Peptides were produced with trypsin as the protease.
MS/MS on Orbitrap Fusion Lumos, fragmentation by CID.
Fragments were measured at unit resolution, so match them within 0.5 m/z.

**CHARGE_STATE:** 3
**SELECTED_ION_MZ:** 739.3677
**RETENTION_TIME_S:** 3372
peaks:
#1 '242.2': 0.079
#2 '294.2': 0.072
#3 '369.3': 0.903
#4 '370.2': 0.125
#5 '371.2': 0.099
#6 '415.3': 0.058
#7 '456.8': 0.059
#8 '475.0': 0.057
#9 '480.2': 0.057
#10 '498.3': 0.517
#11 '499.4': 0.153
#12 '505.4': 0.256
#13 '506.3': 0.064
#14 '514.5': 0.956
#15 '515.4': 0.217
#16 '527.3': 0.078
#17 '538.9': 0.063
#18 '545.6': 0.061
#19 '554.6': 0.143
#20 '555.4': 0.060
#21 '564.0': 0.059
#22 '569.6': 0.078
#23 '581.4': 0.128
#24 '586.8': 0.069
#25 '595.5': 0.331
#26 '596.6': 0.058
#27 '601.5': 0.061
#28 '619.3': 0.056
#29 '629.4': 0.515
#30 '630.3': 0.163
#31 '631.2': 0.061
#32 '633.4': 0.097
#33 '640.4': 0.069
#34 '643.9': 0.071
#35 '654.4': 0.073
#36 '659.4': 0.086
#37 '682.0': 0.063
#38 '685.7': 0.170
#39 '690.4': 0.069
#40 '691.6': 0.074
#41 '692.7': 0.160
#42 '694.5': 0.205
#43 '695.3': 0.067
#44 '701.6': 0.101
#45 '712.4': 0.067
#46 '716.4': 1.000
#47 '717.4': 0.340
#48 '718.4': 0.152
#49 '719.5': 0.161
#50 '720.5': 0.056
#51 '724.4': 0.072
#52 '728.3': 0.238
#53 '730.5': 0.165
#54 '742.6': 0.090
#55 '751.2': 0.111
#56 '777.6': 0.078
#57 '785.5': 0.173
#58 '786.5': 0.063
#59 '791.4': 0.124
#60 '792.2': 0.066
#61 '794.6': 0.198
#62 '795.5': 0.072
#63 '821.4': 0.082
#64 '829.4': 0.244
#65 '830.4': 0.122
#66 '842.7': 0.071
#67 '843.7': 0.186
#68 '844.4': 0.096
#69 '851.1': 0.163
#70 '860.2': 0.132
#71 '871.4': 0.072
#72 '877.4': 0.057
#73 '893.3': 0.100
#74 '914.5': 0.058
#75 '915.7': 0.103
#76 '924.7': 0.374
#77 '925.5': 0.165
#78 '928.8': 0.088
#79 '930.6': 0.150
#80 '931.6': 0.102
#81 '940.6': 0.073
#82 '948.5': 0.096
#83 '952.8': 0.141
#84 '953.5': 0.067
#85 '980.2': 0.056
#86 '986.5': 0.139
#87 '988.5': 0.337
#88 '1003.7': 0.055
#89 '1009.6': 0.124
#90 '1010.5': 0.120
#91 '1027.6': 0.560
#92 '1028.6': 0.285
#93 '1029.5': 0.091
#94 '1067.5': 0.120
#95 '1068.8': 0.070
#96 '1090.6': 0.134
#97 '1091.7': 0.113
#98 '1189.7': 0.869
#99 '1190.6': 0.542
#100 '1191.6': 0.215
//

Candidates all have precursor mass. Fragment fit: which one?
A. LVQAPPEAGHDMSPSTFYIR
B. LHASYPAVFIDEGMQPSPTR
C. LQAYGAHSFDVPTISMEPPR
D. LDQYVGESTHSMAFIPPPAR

Candidate C: LQAYGAHSFDVPTISMEPPR. Matched b and y ions: 1 for A, 4 for B, 25 for C and 2 for D.

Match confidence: almost certain
Fragment matches:
m/z 242.2: b2
m/z 369.3: y3
m/z 370.2: y3 13C
m/z 480.2: y4-H2O
m/z 498.3: y4
m/z 499.4: y4 13C
m/z 514.5: y9^2
m/z 564.0: y10^2
m/z 595.5: b11^2
m/z 629.4: y5
m/z 630.3: y5 13C
m/z 643.9: b12^2
m/z 659.4: y18^3
m/z 694.5: b13^2
m/z 716.4: y6
m/z 717.4: y6 13C
m/z 724.4: b7-NH3
m/z 751.2: b14^2
m/z 785.5: b15-H2O^2
m/z 794.6: b15^2
m/z 829.4: y7
m/z 830.4: y7 13C
m/z 851.1: b16-H2O^2
m/z 860.2: b16^2
m/z 924.7: b17^2
m/z 930.6: y8
m/z 931.6: y8 13C
m/z 952.8: y17^2
m/z 1009.6: y9-H2O
m/z 1027.6: y9
m/z 1028.6: y9 13C
m/z 1090.6: b10
m/z 1091.7: b10 13C
m/z 1189.7: b11
m/z 1190.6: b11 13C